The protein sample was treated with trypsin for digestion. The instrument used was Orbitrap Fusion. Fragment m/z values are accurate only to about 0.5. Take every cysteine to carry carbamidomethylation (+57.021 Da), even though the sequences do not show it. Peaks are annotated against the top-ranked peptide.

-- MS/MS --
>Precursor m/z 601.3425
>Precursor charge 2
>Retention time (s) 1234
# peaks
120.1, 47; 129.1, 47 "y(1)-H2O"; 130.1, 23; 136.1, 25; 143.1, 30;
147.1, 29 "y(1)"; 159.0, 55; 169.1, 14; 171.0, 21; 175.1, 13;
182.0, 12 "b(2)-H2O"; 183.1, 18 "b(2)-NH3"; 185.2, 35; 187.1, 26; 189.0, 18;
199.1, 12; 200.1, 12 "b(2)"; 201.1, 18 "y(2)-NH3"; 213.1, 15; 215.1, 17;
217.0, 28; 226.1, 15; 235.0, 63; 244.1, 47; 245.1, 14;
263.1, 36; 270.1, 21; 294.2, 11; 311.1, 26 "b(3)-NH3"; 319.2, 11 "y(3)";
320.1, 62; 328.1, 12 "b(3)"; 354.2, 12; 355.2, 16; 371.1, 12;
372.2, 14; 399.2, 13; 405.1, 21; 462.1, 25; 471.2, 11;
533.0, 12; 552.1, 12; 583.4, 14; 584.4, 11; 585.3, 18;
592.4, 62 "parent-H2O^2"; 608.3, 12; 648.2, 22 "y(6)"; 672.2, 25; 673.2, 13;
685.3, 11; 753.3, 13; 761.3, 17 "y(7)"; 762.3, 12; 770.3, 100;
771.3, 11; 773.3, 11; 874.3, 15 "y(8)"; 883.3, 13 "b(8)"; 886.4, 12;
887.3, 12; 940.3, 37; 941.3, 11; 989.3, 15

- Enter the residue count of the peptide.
  The peptide has 11 residues.

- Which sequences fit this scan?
  QAQLLDITTAK - 0.99

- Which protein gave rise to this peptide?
  DNA polymerase zeta catalytic subunit (PolZ1, Q9GSR1, Drosophila melanogaster), residues 211 to 221.

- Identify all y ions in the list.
  y1, y3, y6, y7 and y8.